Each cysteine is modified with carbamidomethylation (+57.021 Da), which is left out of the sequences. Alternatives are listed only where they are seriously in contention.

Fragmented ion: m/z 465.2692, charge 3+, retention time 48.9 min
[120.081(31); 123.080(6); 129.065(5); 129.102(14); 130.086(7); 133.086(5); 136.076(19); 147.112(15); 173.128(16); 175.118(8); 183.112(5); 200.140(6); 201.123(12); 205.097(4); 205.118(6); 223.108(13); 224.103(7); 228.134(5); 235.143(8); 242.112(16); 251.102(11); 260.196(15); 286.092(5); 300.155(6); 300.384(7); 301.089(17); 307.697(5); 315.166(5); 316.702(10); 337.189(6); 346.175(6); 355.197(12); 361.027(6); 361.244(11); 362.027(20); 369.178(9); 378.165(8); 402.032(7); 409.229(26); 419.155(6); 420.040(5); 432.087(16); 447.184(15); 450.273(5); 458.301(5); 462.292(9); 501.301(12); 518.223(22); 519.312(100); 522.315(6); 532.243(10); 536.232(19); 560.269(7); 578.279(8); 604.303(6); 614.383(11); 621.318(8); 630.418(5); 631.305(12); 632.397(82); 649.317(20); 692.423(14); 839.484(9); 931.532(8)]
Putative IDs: {"ISYVDAILGTTLK": 0.99}
Calculated mass: 1392.7864 Da; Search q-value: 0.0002; Measured neutral mass: 1392.786 Da; Order not shown by the fragments: I1-S2, Y3-D5
Interpreted peaks: y1+ at 147.11, y2+ at 260.20, y3+ at 361.24, y4+ at 462.29, y5+ at 519.31, y6+ at 632.40, y6++ at 316.70, b2+ at 201.12, b5+ at 578.28, b6+ at 649.32, y1-H2O+ at 129.10, y1-NH3+ at 130.09, y5-H2O+ at 501.30, y6-H2O+ at 614.38, y6-H2O++ at 307.70, b2-H2O+ at 183.11, b3-H2O+ at 346.18, b5-H2O+ at 560.27, b6-H2O+ at 631.31, a2+ at 173.13, internal SY-CO at 223.11, internal SY at 251.10, internal DAI at 300.16, internal YVD at 378.17, immonium Y at 136.08

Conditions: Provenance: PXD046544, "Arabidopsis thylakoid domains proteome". organism=Arabidopsis thaliana. Recorded for this sample: strain: Col-0; genotype: wild type; material: thylakoid stroma lamellae fraction. Protease for the digest: trypsin. Instrument: Q Exactive (fragmentation by HCD).